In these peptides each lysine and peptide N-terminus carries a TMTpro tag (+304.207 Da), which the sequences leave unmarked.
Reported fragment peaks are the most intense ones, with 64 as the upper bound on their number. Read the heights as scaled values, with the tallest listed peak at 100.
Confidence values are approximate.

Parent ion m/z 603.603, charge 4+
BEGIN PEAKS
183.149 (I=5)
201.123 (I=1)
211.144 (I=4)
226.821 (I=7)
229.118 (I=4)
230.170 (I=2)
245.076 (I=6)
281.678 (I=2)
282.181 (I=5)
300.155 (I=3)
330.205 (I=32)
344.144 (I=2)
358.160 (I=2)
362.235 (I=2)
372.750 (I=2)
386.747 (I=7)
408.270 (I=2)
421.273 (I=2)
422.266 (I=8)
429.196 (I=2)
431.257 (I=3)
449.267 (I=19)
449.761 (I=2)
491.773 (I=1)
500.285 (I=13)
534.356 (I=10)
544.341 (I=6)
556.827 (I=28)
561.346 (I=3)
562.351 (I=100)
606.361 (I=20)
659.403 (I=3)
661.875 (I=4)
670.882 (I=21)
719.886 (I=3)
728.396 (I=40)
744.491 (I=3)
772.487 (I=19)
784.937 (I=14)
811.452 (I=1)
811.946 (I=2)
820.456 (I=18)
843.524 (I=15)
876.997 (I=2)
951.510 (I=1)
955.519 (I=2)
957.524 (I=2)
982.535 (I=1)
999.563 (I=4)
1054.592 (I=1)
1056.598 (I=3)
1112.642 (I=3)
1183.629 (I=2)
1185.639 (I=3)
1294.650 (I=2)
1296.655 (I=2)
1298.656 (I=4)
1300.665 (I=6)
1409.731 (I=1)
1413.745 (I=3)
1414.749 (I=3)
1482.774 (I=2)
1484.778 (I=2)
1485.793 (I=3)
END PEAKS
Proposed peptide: GSLPIALDEVITD(-h2o)GHKR
Confidence: 0.80
Next best: GSLPIALDEVIT(-h2o)DGHKR 0.10; another sequence or form 0.10
Positional isomers that this scan does not fully resolve.
Neutral mass: 2410.383 Da
Labelled peaks (first sequence):
mz,ion
449.76,y5^2
999.56,y6 +T
500.29,y6^2
1112.64,y7 +I
556.83,y7^2
606.36,y8^2 +V
670.88,y9^2 +E
728.40,y10^2 +D
784.94,y11^2 +L
820.46,y12^2 +A
877.00,y13^2 +I
362.24,b1 +G
449.27,b2 +S
562.35,b3 +L
659.40,b4 +P
772.49,b5 +I
843.52,b6 +A
982.54,y6-17
491.77,y6-17^2
661.88,y9-18^2
719.89,y10-17^2
811.45,y12-18^2
811.95,y12-17^2
431.26,b2-18
544.34,b3-18
421.27,a2
534.36,a3
744.49,a5
183.15,LP-28 internal
201.12,SL internal
211.14,LP internal
229.12,LD internal
245.08,DE internal
282.18,PIA internal
300.16,ALD internal
344.14,DEV internal
358.16,LDE internal
429.20,ALDE internal

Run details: The peptides result from digestion with trypsin. Instrument = Orbitrap Fusion Lumos.